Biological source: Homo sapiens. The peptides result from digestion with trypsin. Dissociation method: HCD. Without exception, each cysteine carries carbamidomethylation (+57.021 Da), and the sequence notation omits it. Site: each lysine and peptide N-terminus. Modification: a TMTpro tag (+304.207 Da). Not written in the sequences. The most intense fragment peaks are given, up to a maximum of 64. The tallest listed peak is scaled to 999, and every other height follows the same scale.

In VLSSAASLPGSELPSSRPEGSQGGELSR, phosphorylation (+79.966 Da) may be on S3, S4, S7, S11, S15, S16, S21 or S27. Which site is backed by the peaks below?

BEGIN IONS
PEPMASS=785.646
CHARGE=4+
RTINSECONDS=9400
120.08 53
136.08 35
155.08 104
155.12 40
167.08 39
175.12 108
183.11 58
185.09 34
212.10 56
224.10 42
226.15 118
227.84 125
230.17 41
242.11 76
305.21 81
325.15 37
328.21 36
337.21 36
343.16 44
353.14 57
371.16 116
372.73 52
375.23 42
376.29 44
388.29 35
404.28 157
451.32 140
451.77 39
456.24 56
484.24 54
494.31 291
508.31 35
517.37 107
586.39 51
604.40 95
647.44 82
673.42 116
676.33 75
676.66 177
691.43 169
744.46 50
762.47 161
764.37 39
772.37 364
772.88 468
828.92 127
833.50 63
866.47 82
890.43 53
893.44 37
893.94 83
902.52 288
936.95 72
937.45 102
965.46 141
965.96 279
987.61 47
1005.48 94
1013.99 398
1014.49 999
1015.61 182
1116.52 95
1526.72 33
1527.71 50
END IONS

The peptide is VLSSAAS[+79.9663]LPGSELPSSRPEGSQGGELSR, with the modification on S7. On the basis of b4 at 691.43, b5 at 762.47 and b6 at 833.50, the site that fits is S7, not S4. The assignment to S7 agrees with b3 at 604.40, b4 at 691.43 and b5 at 762.47, while the assignment to S3 does not. Compatible with y20+++ at 676.33, y19++ at 965.46 and y20++ at 1013.99: S7. Not compatible: S11.

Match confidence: 0.99
Ions assigned:
155.08: internal-PG
167.08: internal-PS-H2O
175.12: y1
185.09: internal-PS
224.10: internal-PGS-H2O
242.11: internal-PGS
305.21: tag ion
371.16: internal-PGSE
375.23: y3
376.29: a1
404.28: b1
484.24: internal-PGSEL
517.37: b2
586.39: b3-H2O
604.40: b3
673.42: b4-H2O
676.33: y20+++
676.66: y20+++ isotope
691.43: b4
744.46: b5-H2O
762.47: b5
772.37: y15++
772.88: y15++ isotope
828.92: y16++
833.50: b6
890.43: y9
893.44: y17++
902.52: b7-H3PO4
936.95: y18++
937.45: y18++ isotope
965.46: y19++
965.96: y19++ isotope
1005.48: y20-NH3++
1013.99: y20++
1015.61: b8-H3PO4
1116.52: y11
1526.72: y15-NH3
1527.71: y15-NH3 isotope